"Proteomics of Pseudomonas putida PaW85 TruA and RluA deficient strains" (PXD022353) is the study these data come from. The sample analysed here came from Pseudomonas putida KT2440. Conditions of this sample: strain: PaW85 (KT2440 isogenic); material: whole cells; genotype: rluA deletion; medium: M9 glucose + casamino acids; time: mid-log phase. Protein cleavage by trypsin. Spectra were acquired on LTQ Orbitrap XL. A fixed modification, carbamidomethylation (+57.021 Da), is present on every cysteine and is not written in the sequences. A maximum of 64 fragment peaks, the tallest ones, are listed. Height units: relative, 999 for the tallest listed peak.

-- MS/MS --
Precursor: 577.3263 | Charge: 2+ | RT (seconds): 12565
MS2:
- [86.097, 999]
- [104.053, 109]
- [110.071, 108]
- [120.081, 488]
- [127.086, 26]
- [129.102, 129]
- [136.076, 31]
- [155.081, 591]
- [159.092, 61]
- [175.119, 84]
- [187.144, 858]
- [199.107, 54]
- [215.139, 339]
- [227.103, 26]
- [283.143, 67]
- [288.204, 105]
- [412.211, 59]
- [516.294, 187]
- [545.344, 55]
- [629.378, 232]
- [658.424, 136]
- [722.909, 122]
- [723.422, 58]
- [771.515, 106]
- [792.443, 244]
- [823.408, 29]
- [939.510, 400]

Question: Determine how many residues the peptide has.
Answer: A total of 9 residues.

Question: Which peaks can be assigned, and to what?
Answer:
mz,ion
86.10,L/I immonium
187.14,a2
120.08,F immonium
939.51,y7
215.14,b2
792.44,y6
629.38,y5
516.29,y4
104.05,M immonium
175.12,y1
136.08,Y immonium

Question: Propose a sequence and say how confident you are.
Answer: TLFYIMLPR (0.99)

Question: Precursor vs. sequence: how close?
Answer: Using the theoretical m/z of 577.3255, one obtains an error of +1.3 ppm.

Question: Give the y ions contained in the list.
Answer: y1, y4, y5, y6 and y7.

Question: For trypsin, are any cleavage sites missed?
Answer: No missed cleavages.